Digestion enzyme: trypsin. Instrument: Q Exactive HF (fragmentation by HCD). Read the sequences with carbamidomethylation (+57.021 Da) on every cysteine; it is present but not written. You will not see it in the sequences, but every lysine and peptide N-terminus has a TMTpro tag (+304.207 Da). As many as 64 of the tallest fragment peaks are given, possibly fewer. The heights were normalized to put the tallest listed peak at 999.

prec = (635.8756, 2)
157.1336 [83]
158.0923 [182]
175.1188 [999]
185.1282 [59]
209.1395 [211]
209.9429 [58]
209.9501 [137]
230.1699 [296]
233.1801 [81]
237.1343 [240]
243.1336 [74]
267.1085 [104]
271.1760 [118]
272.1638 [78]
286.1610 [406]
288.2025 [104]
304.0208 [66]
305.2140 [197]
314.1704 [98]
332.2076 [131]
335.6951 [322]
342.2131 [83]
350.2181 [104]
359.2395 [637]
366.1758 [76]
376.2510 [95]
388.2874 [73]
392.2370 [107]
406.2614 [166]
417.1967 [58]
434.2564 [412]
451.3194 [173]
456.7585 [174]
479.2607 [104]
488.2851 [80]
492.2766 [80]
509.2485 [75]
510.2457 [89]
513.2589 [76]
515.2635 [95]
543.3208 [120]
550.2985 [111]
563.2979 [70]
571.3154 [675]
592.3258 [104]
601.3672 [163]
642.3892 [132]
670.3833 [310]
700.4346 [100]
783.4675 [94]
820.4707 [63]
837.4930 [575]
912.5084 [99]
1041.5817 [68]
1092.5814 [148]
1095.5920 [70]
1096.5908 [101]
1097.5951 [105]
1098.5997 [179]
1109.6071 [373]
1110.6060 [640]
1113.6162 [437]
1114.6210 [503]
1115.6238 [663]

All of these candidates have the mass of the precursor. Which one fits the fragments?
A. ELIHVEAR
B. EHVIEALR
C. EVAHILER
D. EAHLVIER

B
Ion types: b and y; matched: 3 for A, 15 for B, 3 for C and 3 for D.

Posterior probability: 0.99
Peak identities:
175.1188,y1
288.2025,y2
359.2395,y3
488.2851,y4
601.3672,y5
700.4346,y6
837.4930,y7
434.2564,b1
571.3154,b2
670.3833,b3
783.4675,b4
392.2370,b4^2
912.5084,b5
456.7585,b5^2
492.2766,b6^2
158.0923,y1-17
271.1760,y2-17
342.2131,y3-17
820.4707,y7-17
406.2614,a1
543.3208,a2
642.3892,a3
157.1336,int AL-28
185.1282,int AL
209.1395,int HV-28
237.1343,int HV
243.1336,int IE
314.1704,int IEA
350.2181,int HVI
479.2607,int HVIE
305.2140,intact tag